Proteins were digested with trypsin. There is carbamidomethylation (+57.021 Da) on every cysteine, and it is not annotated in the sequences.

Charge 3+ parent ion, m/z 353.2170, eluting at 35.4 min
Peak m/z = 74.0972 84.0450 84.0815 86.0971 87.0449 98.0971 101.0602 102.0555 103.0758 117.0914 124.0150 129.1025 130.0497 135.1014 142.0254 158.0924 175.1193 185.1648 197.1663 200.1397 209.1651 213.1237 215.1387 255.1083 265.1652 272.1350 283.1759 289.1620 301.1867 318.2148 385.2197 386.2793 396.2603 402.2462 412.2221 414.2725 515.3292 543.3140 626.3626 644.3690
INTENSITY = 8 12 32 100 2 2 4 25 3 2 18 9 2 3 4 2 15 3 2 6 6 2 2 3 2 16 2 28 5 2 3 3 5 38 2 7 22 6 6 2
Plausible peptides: {"KATIELLNR": 0.99}
Modifications: none; Theoretical neutral mass: 1056.6291 Da; Explained intensity: 81%; Bonds covered: 7 of 8
Peak identities: 175.1193 is y1, 289.1620 is y2, 402.2462 is y3, 515.3292 is y4, 644.3690 is y5, 200.1397 is b2, 301.1867 is b3, 414.2725 is b4, 543.3140 is b5, 158.0924 is y1-NH3, 272.1350 is y2-NH3, 385.2197 is y3-NH3, 626.3626 is y5-H2O, 283.1759 is b3-H2O, 396.2603 is b4-H2O, 386.2793 is a4, 215.1387 is int(TI), 84.0450 is E-H2O immonium, 84.0815 is K-NH3 immonium, 86.0971 is L/I immonium, 102.0555 is E immonium